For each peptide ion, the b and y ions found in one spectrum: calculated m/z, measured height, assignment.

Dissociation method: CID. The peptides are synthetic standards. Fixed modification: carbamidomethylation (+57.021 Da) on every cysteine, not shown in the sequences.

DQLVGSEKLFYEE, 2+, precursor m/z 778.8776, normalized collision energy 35
244.093 156 b(2)
277.103 93 y(2)
357.177 328 b(3)
429.222 6 b(8)(2+)
440.166 320 y(3)
456.245 238 b(4)
479.232 3 y(7)(2+)
513.267 40 b(5)
551.259 4 y(9)(2+)
559.298 12 b(10)(2+)
587.235 175 y(4)
600.299 31 b(6)
640.830 152 b(11)(2+)
657.335 58 y(11)(2+)
700.319 91 y(5)
705.351 999 b(12)(2+)
721.364 50 y(12)(2+)
729.341 94 b(7)
828.414 121 y(6)
857.436 68 b(8)
957.456 104 y(7)
970.520 325 b(9)
1044.488 120 y(8)
1101.510 931 y(9)
1117.589 802 b(10)
1200.578 262 y(10)
1280.652 559 b(11)
1313.662 102 y(11)
1409.695 52 b(12)

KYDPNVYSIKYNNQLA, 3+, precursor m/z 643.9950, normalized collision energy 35
203.139 19 y(2)
204.100 3 b(3)(2+)
292.166 2 b(2)
331.198 8 y(3)
359.182 18 b(6)(2+)
407.193 10 b(3)
425.725 4 y(7)(2+)
440.714 24 b(7)(2+)
445.241 41 y(4)
482.267 7 y(8)(2+)
484.230 31 b(8)(2+)
504.245 8 b(4)
525.783 11 y(9)(2+)
540.772 28 b(9)(2+)
559.283 28 y(5)
604.819 69 b(10)(2+)
607.314 9 y(10)(2+)
618.288 36 b(5)
686.351 41 b(11)(2+)
717.357 52 b(6)
722.347 59 y(6)
743.372 207 b(12)(2+)
762.396 9 y(13)(2+)
800.394 80 b(13)(2+)
819.910 5 y(14)(2+)
850.442 34 y(7)
864.423 999 b(14)(2+)
880.420 20 b(7)
901.441 9 y(15)(2+)
920.965 46 b(15)(2+)
963.526 7 y(8)
967.452 10 b(8)
1050.558 16 y(9)
1080.536 33 b(9)
1208.631 1 b(10)
1213.621 2 y(10)

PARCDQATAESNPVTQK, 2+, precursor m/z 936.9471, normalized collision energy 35
275.171 7 y(2)
325.198 24 b(3)
376.219 241 y(3)
475.287 28 y(4)
485.229 29 b(4)
486.222 14 b(9)(2+)
487.251 4 y(9)(2+)
550.743 12 b(10)(2+)
572.340 468 y(5)
573.293 77 y(11)(2+)
594.259 18 b(11)(2+)
600.256 752 b(5)
637.323 19 y(12)(2+)
651.281 63 b(12)(2+)
686.383 74 y(6)
699.807 85 b(13)(2+)
728.314 146 b(6)
749.341 90 b(14)(2+)
773.415 317 y(7)
774.852 93 y(14)(2+)
799.352 247 b(7)
852.902 79 y(15)(2+)
863.894 89 b(16)(2+)
888.421 82 y(16)(2+)
900.399 157 b(8)
902.458 165 y(8)
971.436 186 b(9)
973.495 146 y(9)
1074.543 147 y(10)
1100.479 519 b(10)
1145.580 81 y(11)
1187.511 159 b(11)
1273.638 411 y(12)
1301.554 999 b(12)
1388.665 16 y(13)
1398.607 22 b(13)
1497.675 484 b(14)
1548.696 32 y(14)
1598.723 98 b(15)
1726.781 23 b(16)

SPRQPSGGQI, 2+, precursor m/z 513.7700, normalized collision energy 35
185.092 13 b(2)
260.160 30 y(2)
317.182 25 y(3)
327.172 6 b(6)(2+)
341.193 64 b(3)
355.683 12 b(7)(2+)
374.203 40 y(4)
384.193 42 b(8)(2+)
421.728 18 y(8)(2+)
448.223 999 b(9)(2+)
461.235 27 y(5)
469.252 520 b(4)
470.254 170 y(9)(2+)
558.288 479 y(6)
566.305 37 b(5)
653.337 185 b(6)
686.347 30 y(7)
710.358 134 b(7)
767.379 124 b(8)
842.448 53 y(8)
895.438 73 b(9)
939.501 2 y(9)

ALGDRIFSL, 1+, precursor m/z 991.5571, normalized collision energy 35
357.177 18 b(4)
366.202 6 y(3)
479.286 16 y(4)
513.278 237 b(5)
626.362 53 b(6)
635.388 999 y(5)
750.414 21 y(6)
773.430 97 b(7)
807.436 70 y(7)
860.462 183 b(8)
920.520 24 y(8)

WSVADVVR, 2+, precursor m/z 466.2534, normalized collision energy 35
175.119 197 y(1)
274.119 589 b(2)
274.187 589 y(2)
280.164 4 y(5)(2+)
329.698 44 y(6)(2+)
373.187 328 b(3)
373.214 328 y(7)(2+)
373.256 328 y(3)
444.224 124 b(4)
488.283 249 y(4)
559.251 753 b(5)
559.320 753 y(5)
658.320 999 b(6)
658.388 999 y(6)
745.420 252 y(7)
757.388 17 b(7)

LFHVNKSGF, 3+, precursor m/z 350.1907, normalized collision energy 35
166.086 12 y(1)
199.613 2 b(3)(2+)
223.108 3 y(2)
249.147 4 b(4)(2+)
261.160 4 b(2)
276.642 2 y(5)(2+)
306.169 5 b(5)(2+)
310.140 3 y(3)
326.177 26 y(6)(2+)
370.216 2 b(6)(2+)
394.706 53 y(7)(2+)
398.219 33 b(3)
413.732 2 b(7)(2+)
438.235 10 y(4)
442.243 12 b(8)(2+)
468.240 999 y(8)(2+)
497.287 2 b(4)
552.278 29 y(5)
611.330 1 b(5)
651.346 36 y(6)
739.425 1 b(6)
788.405 1 y(7)

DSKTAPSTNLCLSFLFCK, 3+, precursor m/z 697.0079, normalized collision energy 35
252.127 2 b(5)(2+)
284.152 5 y(4)(2+)
300.653 14 b(6)(2+)
307.143 267 y(2)
331.161 19 b(3)
344.169 4 b(7)(2+)
394.693 12 b(8)(2+)
401.202 30 y(6)(2+)
432.209 20 b(4)
451.714 54 b(9)(2+)
454.212 986 y(3)
457.744 88 y(7)(2+)
503.246 294 b(5)
508.256 324 b(10)(2+)
537.759 296 y(8)(2+)
567.296 463 y(4)
588.272 186 b(11)(2+)
600.299 46 b(6)
644.814 467 b(12)(2+)
651.323 95 y(10)(2+)
687.331 141 b(7)
688.330 312 b(13)(2+)
701.846 2 y(11)(2+)
714.364 507 y(5)
745.363 59 y(12)(2+)
761.864 266 b(14)(2+)
788.378 86 b(8)
793.889 404 y(13)(2+)
801.396 956 y(6)
818.406 999 b(15)(2+)
829.407 46 y(14)(2+)
891.940 567 b(16)(2+)
902.421 224 b(9)
914.480 506 y(7)
971.956 495 b(17)(2+)
987.495 12 y(17)(2+)
1015.505 97 b(10)
1074.511 485 y(8)
1175.536 40 b(11)
1187.595 38 y(9)
1288.620 17 b(12)
1301.638 9 y(10)
1375.652 7 b(13)
1489.718 5 y(12)
1522.721 2 b(14)
1635.805 2 b(15)
1657.808 3 y(14)
1758.855 1 y(15)

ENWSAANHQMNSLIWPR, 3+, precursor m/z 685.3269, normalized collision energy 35
244.093 100 b(2)
272.172 166 y(2)
286.171 65 y(4)(2+)
386.229 46 y(6)(2+)
430.172 105 b(3)
443.251 89 y(7)(2+)
458.251 616 y(3)
517.204 93 b(4)
519.723 84 b(9)(2+)
571.335 999 y(4)
585.243 138 b(10)(2+)
588.241 157 b(5)
641.330 510 y(10)(2+)
642.265 334 b(11)(2+)
659.278 188 b(6)
698.351 238 y(11)(2+)
733.870 627 y(12)(2+)
742.323 213 b(13)(2+)
769.388 496 y(13)(2+)
771.451 225 y(6)
773.321 39 b(7)
798.865 106 b(14)(2+)
812.904 829 y(14)(2+)
885.494 274 y(7)
891.904 117 b(15)(2+)
905.944 743 y(15)(2+)
910.380 103 b(8)
940.431 220 b(16)(2+)
962.965 82 y(16)(2+)
1016.535 50 y(8)
1038.439 116 b(9)
1144.593 39 y(9)
1169.479 28 b(10)
1281.652 6 y(10)
1283.522 14 b(11)
1466.732 10 y(12)

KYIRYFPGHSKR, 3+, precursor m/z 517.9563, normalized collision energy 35
175.119 87 y(1)
203.128 1 b(3)(2+)
264.156 67 y(4)(2+)
281.179 1 b(4)(2+)
292.166 12 b(2)
292.667 12 y(5)(2+)
303.214 23 y(2)
341.193 180 y(6)(2+)
362.711 23 b(5)(2+)
390.246 127 y(3)
405.250 12 b(3)
414.727 23 y(7)(2+)
436.245 104 b(6)(2+)
484.771 65 b(7)(2+)
496.259 32 y(8)(2+)
513.282 16 b(8)(2+)
527.305 56 y(4)
561.351 14 b(4)
574.310 51 y(9)(2+)
581.811 83 b(9)(2+)
584.326 99 y(5)
625.327 47 b(10)(2+)
630.852 146 y(10)(2+)
681.379 270 y(6)
689.375 160 b(11)(2+)
712.383 999 y(11)(2+)
724.414 12 b(5)
828.448 9 y(7)
871.482 81 b(6)
968.535 1 b(7)
991.511 6 y(8)
1025.557 31 b(8)
1162.616 3 b(9)
1249.648 11 b(10)
1260.696 1 y(10)

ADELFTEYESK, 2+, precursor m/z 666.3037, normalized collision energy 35
187.071 7 b(2)
234.145 70 y(2)
316.114 178 b(3)
328.150 1 y(5)(2+)
363.187 72 y(3)
378.674 1 y(6)(2+)
429.198 271 b(4)
452.208 9 y(7)(2+)
526.251 271 y(4)
573.272 51 y(9)(2+)
576.266 308 b(5)
655.293 216 y(5)
677.314 35 b(6)
756.341 867 y(6)
806.357 116 b(7)
903.409 999 y(7)
969.420 81 b(8)
1016.494 221 y(8)
1098.463 98 b(9)
1145.536 63 y(9)
1185.495 36 b(10)
1260.563 3 y(10)

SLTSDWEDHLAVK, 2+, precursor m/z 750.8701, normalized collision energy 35
246.181 40 y(2)
302.171 49 b(3)
317.218 100 y(3)
341.698 3 y(6)(2+)
389.203 10 b(4)
406.219 3 y(7)(2+)
430.302 86 y(4)
499.259 71 y(8)(2+)
504.230 49 b(5)
536.223 20 b(9)(2+)
556.772 86 y(9)(2+)
567.361 161 y(5)
592.765 13 b(10)(2+)
600.288 139 y(10)(2+)
628.283 21 b(11)(2+)
650.812 999 y(11)(2+)
677.817 15 b(12)(2+)
682.388 218 y(6)
690.309 42 b(6)
707.354 57 y(12)(2+)
811.431 290 y(7)
819.352 29 b(7)
934.379 40 b(8)
997.510 423 y(8)
1071.438 85 b(9)
1112.537 183 y(9)
1184.522 142 b(10)
1199.569 227 y(10)
1255.559 155 b(11)
1300.617 175 y(11)
1354.627 227 b(12)
1413.701 1 y(12)